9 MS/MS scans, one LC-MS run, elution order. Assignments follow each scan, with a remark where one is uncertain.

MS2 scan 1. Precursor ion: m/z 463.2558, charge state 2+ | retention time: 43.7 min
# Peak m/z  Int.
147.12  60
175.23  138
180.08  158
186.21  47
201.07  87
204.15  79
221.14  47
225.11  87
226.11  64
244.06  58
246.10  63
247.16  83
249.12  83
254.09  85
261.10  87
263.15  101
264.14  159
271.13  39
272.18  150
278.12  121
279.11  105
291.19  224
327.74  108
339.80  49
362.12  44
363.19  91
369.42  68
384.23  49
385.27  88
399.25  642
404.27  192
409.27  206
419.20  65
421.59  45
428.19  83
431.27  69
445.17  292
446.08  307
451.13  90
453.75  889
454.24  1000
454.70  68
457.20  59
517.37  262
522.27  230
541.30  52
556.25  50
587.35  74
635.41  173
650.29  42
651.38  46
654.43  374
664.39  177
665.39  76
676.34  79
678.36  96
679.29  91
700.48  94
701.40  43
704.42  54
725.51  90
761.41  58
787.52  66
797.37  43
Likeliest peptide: [Formyl]-ATAHILSGK
ID confidence: 85%
Annotation:
- y1, 147.12
- y2, 204.15
- y3, 291.19
- y4, 404.27
- y5, 517.37
- y6, 654.43
- y6++, 327.74
- y7, 725.51
- b2, 201.07
- b3, 272.18
- b4, 409.27
- b5, 522.27
- b6, 635.41
- y2-H2O, 186.21
- b3-H2O, 254.09
- b7-H2O, 704.42
- b8-H2O, 761.41
- p-H2O++, 454.24

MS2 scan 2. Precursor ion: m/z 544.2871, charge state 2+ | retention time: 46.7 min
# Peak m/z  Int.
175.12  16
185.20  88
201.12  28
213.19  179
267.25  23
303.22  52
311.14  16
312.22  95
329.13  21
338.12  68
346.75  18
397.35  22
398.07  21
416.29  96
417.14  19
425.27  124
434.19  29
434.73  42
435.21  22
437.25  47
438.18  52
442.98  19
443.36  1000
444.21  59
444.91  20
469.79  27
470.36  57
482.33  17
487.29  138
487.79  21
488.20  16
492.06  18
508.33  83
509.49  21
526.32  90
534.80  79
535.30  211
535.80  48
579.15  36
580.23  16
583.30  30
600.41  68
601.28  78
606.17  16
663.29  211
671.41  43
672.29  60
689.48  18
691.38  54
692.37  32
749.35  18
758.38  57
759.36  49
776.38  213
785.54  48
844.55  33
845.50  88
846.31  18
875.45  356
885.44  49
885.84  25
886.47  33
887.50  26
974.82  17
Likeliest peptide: LSQSYAVYR with an M+1 precursor
ID confidence: 90%
Annotation:
- y1, 175.12
- y2, 338.12
- y3, 437.25
- y4, 508.33
- y5, 671.41
- y6, 758.38
- y7++, 443.36
- y8++, 487.29
- b2, 201.12
- b3, 329.13
- b4, 416.29
- b5, 579.15
- b7, 749.35
- b3-NH3, 312.22
- p-H2O++, 534.80
- b4 M+1, 417.14
- y4 M+1, 509.49
- b5 M+1, 580.23

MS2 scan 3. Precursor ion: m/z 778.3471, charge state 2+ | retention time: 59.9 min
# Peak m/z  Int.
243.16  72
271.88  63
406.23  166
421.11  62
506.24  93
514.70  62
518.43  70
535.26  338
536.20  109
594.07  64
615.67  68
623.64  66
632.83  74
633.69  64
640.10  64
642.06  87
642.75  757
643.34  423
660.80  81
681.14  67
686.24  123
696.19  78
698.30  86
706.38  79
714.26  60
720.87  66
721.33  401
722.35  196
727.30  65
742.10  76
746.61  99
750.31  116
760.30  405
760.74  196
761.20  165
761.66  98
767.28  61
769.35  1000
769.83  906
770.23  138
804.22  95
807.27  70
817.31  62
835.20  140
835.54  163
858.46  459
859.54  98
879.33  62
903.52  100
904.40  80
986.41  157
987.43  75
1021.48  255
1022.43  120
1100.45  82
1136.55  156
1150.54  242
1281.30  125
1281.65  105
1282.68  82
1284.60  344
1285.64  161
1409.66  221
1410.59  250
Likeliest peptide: [Formyl]-VGSPSNQHWEMQK
ID confidence: 85%
Annotation:
- y3, 406.23
- y4, 535.26
- y5, 721.33
- y6, 858.46
- y7, 986.41
- y8, 1100.45
- y10, 1284.60
- y10++, 642.75
- y11++, 686.24
- b7, 698.30
- b8, 835.54
- b9, 1021.48
- b10, 1150.54
- b11, 1281.65
- b12, 1409.66
- y12-H2O, 1410.59
- b8-H2O, 817.31
- p-H2O++, 769.35
- y4 M+1, 536.20
- y5 M+1, 722.35
- y6 M+1, 859.54
- y7 M+1, 987.43
- b9 M+1, 1022.43
- b11 M+1, 1282.68
- y10 M+1, 1285.64

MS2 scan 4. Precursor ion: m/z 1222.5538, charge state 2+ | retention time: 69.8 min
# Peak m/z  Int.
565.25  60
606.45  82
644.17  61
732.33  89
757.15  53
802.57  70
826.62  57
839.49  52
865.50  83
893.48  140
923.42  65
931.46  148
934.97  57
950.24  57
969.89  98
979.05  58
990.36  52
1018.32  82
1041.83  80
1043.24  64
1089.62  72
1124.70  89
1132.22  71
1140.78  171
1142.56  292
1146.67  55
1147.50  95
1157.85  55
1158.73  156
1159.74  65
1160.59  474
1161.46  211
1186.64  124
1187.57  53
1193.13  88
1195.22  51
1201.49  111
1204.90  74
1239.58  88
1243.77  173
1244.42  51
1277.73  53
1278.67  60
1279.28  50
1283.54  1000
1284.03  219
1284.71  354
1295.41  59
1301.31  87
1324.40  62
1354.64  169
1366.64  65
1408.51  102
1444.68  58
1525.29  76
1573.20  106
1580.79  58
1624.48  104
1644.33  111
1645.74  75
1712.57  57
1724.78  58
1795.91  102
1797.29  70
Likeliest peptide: GLTESDEGGDGAAPPPEGSDGSLSLK with an M+1 precursor
ID confidence: 90%
Annotation:
- y12, 1186.64
- y13, 1283.54
- b7, 732.33
- b11, 1018.32
- b13, 1160.59
- b19, 1724.78
- b13-H2O, 1142.56
- b14-H2O, 1239.58
- a11, 990.36
- b15 or y14, 1354.64
- b13 M+1, 1161.46
- y12 M+1, 1187.57

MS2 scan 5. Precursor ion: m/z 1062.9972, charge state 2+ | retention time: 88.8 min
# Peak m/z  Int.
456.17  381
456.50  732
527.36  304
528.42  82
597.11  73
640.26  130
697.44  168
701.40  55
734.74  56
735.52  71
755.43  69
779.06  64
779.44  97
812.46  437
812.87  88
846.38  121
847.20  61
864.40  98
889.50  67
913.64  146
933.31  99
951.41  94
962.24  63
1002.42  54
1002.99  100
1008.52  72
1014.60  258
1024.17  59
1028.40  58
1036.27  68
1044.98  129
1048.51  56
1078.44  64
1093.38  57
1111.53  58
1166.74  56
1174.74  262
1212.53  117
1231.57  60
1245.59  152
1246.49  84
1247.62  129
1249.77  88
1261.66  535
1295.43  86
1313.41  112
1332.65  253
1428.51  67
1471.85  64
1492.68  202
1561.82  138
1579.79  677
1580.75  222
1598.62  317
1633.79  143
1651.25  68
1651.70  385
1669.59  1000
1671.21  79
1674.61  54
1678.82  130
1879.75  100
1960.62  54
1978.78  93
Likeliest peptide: TMDVVSC[Carbamidomethyl]ASC[Carbamidomethyl]TTN[Deamidated]GLAPLVK
ID confidence: 99%
Annotation:
- y4, 456.50
- y5, 527.36
- y6, 640.26
- y7, 697.44
- y8, 812.46
- y9, 913.64
- y10, 1014.60
- y11, 1174.74
- y12, 1261.66
- y13, 1332.65
- y14, 1492.68
- y15, 1579.79
- y16, 1678.82
- y17++, 889.50
- b8, 864.40
- b9, 951.41
- b10, 1111.53
- b11, 1212.53
- b12, 1313.41
- b13, 1428.51
- b15, 1598.62
- b16, 1669.59
- b18, 1879.75
- b19, 1978.78
- y15-H2O, 1561.82
- b8-H2O, 846.38
- b9-H2O, 933.31
- b10-H2O, 1093.38
- b12-H2O, 1295.43
- b16-H2O, 1651.70
- y5 M+1, 528.42
- b8-H2O M+1, 847.20
- y15 M+1, 1580.75

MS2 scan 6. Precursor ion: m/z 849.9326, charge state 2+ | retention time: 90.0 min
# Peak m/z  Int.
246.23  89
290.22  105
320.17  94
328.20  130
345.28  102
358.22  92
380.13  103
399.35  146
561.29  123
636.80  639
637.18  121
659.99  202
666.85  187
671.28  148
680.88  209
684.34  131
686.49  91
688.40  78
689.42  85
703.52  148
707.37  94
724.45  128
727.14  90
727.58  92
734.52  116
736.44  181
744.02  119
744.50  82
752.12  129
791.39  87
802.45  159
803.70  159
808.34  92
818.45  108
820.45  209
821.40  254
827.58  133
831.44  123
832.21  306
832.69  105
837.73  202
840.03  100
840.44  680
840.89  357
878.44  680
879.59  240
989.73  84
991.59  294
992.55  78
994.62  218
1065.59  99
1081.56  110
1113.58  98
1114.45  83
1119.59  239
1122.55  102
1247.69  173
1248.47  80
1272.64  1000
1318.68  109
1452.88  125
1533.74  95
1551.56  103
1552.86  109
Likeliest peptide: SYSIGAQLGSGNFAVVK with an M+1 precursor
ID confidence: 90%
Annotation:
- y2, 246.23
- y3, 345.28
- y7, 734.52
- y8, 821.40
- y9, 878.44
- y10, 991.59
- y11, 1119.59
- y13, 1247.69
- y14++, 680.88
- y15++, 724.45
- b7, 707.37
- b8, 820.45
- y3-NH3, 328.20
- y4-NH3, 399.35
- b3-H2O, 320.17
- b6-H2O, 561.29
- b8-H2O, 802.45
- b16-H2O, 1533.74
- p-H2O++, 840.44
- y9 M+1, 879.59
- y10 M+1, 992.55

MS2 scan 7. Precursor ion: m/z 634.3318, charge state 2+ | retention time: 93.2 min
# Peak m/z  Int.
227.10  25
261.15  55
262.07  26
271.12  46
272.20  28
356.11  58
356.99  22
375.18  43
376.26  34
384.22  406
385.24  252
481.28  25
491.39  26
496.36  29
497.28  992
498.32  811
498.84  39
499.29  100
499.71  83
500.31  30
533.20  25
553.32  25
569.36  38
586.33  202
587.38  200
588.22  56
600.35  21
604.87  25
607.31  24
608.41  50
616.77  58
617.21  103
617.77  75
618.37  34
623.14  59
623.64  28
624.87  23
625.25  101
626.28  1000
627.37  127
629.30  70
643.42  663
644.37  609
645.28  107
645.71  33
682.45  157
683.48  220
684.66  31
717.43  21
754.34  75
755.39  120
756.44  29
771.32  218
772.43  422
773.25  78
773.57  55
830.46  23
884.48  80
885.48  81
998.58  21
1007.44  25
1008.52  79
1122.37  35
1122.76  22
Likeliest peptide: [Formyl]-IELLQGPNNNK
ID confidence: 90%
Annotation:
- y2, 261.15
- y3, 375.18
- y5, 586.33
- y6, 643.42
- y7, 771.32
- y8, 884.48
- y9++, 499.71
- b2, 271.12
- b3, 384.22
- b4, 497.28
- b6, 682.45
- b9, 1007.44
- y5-NH3, 569.36
- y7-NH3, 754.34
- b5-H2O, 607.31
- b5-NH3, 608.41

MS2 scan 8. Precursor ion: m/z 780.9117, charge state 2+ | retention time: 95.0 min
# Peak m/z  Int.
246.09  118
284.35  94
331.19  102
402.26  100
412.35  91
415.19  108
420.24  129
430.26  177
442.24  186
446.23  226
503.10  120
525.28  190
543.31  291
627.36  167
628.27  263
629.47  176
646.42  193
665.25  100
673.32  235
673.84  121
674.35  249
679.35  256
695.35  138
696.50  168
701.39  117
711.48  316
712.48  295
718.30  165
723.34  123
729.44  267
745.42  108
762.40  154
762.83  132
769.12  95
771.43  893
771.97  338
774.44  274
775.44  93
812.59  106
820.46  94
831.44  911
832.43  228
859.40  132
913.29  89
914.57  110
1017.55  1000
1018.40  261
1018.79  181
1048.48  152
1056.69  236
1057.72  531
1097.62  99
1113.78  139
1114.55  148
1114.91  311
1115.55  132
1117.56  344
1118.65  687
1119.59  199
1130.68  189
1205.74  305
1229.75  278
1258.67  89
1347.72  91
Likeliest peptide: TLSQIWGGATDAIAR with an M+1 precursor
ID confidence: 99%
Annotation:
- y2, 246.09
- y6, 646.42
- y8, 774.44
- y9, 831.44
- y10, 1017.55
- y12, 1258.67
- b5, 543.31
- b6, 729.44
- b9, 914.57
- b5-H2O, 525.28
- b6-H2O, 711.48
- a4, 402.26
- a6, 701.39
- b4-H2O or y4-H2O, 412.35
- y4 or b4, 430.26
- y11 or b11, 1130.68
- p-H2O++, 771.43
- y8 M+1, 775.44
- y9 M+1, 832.43
- y10 M+1, 1018.40

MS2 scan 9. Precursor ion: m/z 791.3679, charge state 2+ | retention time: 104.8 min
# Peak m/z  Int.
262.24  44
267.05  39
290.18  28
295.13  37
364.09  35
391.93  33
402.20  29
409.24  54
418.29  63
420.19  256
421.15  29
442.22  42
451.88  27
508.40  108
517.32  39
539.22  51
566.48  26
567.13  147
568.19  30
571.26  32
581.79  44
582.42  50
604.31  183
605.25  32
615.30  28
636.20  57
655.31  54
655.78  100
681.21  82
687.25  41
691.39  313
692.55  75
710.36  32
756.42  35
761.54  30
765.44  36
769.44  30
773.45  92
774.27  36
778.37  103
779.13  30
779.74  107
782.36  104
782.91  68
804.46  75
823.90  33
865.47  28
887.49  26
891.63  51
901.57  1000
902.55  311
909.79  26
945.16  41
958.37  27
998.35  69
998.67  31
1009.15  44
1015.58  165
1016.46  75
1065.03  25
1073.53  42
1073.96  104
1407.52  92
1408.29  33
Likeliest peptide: C[Pyro-carbamidomethyl]EFFNPLSSVKDR
ID confidence: 75%
Annotation:
- y2, 290.18
- y3, 418.29
- y4, 517.32
- y5, 604.31
- y6, 691.39
- y7, 804.46
- y8, 901.57
- y9, 1015.58
- y9++, 508.40
- y10++, 581.79
- y11++, 655.78
- b3, 420.19
- b4, 567.13
- b5, 681.21
- b6, 778.37
- b12, 1407.52
- b3-H2O, 402.20
- a4, 539.22
- p-H2O++, 782.36
- b3 M+1, 421.15
- b4 M+1, 568.19
- y5 M+1, 605.25
- y6 M+1, 692.55
- y8 M+1, 902.55
- y9 M+1, 1016.46

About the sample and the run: The sample was taken from Prymnesium parvum. Conditions of this sample: strain: 12B1; material: lyophilized cell pellet; extract: tryptic peptides (urea/SDS lysate). The digest was prepared with trypsin. Data were collected with CID fragmentation on Orbitrap Fusion. Fragment m/z values are accurate only to about 0.5.